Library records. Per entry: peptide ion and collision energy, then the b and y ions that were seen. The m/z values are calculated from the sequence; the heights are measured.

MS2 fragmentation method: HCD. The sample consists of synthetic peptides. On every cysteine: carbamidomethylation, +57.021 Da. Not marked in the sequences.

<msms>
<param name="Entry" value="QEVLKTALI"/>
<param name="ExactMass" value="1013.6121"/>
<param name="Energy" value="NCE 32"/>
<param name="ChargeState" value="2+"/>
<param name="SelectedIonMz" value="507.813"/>
<productMz>132.102 245.186 258.108 357.177 442.266 470.261 545.366 658.450 757.518 770.441</productMz>
<abundance>9999 3413 2384 1503 2250 600 2798 2680 1394 910</abundance>
<ion>"y1" "y2" "b2" "b3" "b8^2" "b4" "y5" "y6" "y7" "b7"</ion>
</msms>

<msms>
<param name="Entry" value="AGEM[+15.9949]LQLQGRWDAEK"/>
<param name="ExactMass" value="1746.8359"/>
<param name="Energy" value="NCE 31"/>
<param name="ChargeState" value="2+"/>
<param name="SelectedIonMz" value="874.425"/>
<productMz>129.066 147.113 258.108 276.155 347.193 405.144 462.219 518.228 615.815 646.286 648.299 672.357 745.875 759.371 804.400 810.396 838.907 861.421 989.480 1102.564 1230.623 1343.707 1401.658 1472.695</productMz>
<abundance>683 4406 3908 2187 6000 3286 1526 2907 523 1350 820 801 778 646 532 754 732 6962 6440 9999 6503 3215 2079 807</abundance>
<ion>"b2" "y1" "b3" "y2" "y3" "b4" "y4" "b5" "y10^2" "b6" "y5" "y11^2" "y12^2" "b7" "y6" "y13^2" "y14^2" "y7" "y8" "y9" "y10" "y11" "b12" "b13"</ion>
</msms>

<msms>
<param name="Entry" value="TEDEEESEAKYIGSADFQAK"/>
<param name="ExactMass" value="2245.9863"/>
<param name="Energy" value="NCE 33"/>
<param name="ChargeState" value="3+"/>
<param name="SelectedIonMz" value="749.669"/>
<productMz>147.113 218.150 231.098 346.124 346.208 475.167 493.277 604.210 608.304 614.322 649.841 679.341 757.878 766.373 822.399 823.394 886.921 936.479 951.442 1008.955 1073.477 1099.542 1227.637 1298.674 1311.522</productMz>
<abundance>1997 2090 6664 3073 1432 942 3098 382 1878 417 465 1614 996 1301 982 9999 652 3569 813 2486 503 3545 1396 895 488</abundance>
<ion>"y1" "y2" "b2" "b3" "y3" "b4" "y4" "b5" "y5" "y11^2" "y12^2" "y6" "y14^2" "y7" "y15^2" "y8" "y16^2" "y9" "y17^2" "y18^2" "y19^2" "y10" "y11" "y12" "b11"</ion>
</msms>

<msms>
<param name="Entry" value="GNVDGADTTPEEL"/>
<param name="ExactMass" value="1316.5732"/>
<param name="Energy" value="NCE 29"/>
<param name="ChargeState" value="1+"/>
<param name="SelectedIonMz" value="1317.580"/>
<productMz>132.102 172.072 261.145 271.140 386.167 390.187 443.188 487.240 514.226 588.288 629.253 689.335 730.300 804.362 831.348 875.399 928.401 932.421 1047.448 1057.443 1146.516 1186.486</productMz>
<abundance>137 372 337 375 574 188 192 9999 1191 2829 1153 279 1180 167 3842 93 72 168 94 190 69 353</abundance>
<ion>"y1" "b2" "y2" "b3" "b4" "y3" "b5" "y4" "b6" "y5" "b7" "y6" "b8" "y7" "b9" "y8" "b10" "y9" "y10" "b11" "y11" "b12"</ion>
</msms>

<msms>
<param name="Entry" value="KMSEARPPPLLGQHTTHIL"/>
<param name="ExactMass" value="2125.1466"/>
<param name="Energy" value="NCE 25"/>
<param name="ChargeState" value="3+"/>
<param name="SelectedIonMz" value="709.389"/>
<productMz>132.102 245.186 260.143 382.245 453.743 554.303 610.845 703.385 712.406 771.914 825.976 906.479 934.013 941.491 999.533</productMz>
<abundance>1094 3964 2780 2890 1642 2903 2393 4270 2735 1723 1696 2983 9999 3914 6061</abundance>
<ion>"y1" "y2" "b2" "y3" "y8^2" "b10^2" "b11^2" "b13^2" "y13^2" "b14^2" "y15^2" "y8" "y17^2" "b17^2" "y18^2"</ion>
</msms>

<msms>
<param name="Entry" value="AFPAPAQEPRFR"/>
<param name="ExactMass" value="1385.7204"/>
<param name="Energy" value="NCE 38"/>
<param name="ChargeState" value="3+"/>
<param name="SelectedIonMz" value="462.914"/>
<productMz>175.119 219.113 288.174 316.166 322.187 416.725 452.243 500.770 536.288 575.341 584.815 704.384 832.442 903.480 1000.532 1071.569</productMz>
<abundance>946 433 1628 77 259 549 1551 9999 2627 1361 1638 212 287 404 417 86</abundance>
<ion>"y1" "b2" "y4^2" "b3" "y2" "y6^2" "y7^2" "y8^2" "y9^2" "y4" "y10^2" "y5" "y6" "y7" "y8" "y9"</ion>
</msms>